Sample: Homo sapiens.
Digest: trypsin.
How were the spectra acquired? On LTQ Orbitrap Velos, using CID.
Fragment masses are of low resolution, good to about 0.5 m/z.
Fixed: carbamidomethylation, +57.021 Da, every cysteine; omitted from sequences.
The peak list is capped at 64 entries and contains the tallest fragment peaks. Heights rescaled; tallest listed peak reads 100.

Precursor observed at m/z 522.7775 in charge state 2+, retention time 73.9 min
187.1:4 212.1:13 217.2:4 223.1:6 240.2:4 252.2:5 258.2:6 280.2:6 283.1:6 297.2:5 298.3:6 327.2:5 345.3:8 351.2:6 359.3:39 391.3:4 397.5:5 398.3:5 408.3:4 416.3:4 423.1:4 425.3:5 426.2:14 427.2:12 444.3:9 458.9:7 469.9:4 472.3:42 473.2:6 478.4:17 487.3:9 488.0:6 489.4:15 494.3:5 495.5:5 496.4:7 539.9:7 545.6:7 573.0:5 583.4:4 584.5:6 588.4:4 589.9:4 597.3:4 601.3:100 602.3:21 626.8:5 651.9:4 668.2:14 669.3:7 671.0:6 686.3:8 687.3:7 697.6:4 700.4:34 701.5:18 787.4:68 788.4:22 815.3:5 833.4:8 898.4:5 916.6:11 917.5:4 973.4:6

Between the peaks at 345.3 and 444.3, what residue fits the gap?
The two peaks differ by 99.0; this matches valine (V), residue mass 99.1.

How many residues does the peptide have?
Peptide length = 10 residues.

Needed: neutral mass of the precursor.
First m/z − 1.00728, then × 2: 1043.540 Da.

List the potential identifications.
AGESVELFGK(+8) - almost certain, 99%

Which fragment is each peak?
212.1  y(2)
359.3  y(3)
472.3  y(4)
601.3  y(5)
700.4  y(6)
787.4  y(7)
916.6  y(8)
973.4  y(9)
487.3  y(9)²⁺
258.2  b(3)
345.3  b(4)
444.3  b(5)
686.3  b(7)
833.4  b(8)
583.4  y(5)-H2O
898.4  y(8)-H2O
478.4  y(9)-H2O²⁺
240.2  b(3)-H2O
426.2  b(5)-H2O
668.2  b(7)-H2O
815.3  b(8)-H2O
473.2  y(4)+i
602.3  y(5)+i
669.3  b(7)-H2O+i
701.5  y(6)+i
788.4  y(7)+i
917.5  y(8)+i

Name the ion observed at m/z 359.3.
The peak at m/z 359.3 is y(3): the last 3 residues (FGK), charge 1+.

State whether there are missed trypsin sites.
No, none.

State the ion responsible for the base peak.
You are looking at y(5) at m/z 601.3, which corresponds to the last 5 residues (ELFGK), charge 1+.